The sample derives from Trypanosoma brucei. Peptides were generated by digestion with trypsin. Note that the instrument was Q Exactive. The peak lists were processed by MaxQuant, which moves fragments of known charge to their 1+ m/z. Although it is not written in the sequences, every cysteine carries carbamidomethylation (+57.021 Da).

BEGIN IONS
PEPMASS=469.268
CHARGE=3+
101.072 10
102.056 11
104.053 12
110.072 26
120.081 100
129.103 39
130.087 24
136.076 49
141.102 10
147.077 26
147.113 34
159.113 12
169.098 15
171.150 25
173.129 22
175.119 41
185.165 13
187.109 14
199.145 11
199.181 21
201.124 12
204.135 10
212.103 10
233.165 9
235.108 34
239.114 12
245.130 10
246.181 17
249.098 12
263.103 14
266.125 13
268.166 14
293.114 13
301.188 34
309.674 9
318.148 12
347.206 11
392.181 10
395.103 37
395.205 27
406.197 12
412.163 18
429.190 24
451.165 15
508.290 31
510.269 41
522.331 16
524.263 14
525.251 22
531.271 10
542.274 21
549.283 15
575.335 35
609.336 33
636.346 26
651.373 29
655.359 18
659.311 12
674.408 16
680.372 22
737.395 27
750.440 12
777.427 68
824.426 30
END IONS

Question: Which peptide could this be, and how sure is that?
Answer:
1. VVSVMLPAVYTAR (0.99)

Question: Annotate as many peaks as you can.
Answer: 175.119 y1; 347.206 y3; 510.269 y4; 609.336 y5; 680.372 y6; 777.427 y7; 199.145 b2; 268.166 b3-H2O; 171.150 a2; 318.148 internal SVM; 104.053 Imm-M; 136.076 Imm-Y
Apparently also in the isolation window: QHYLLVEYLVK, 3+, precursor 468.93. Ions: 147.113 y1; 246.181 y2; 266.125 b2; 429.190 b3; 522.331 y4; 542.274 b4; 651.373 y5; 655.359 b5; 750.440 y6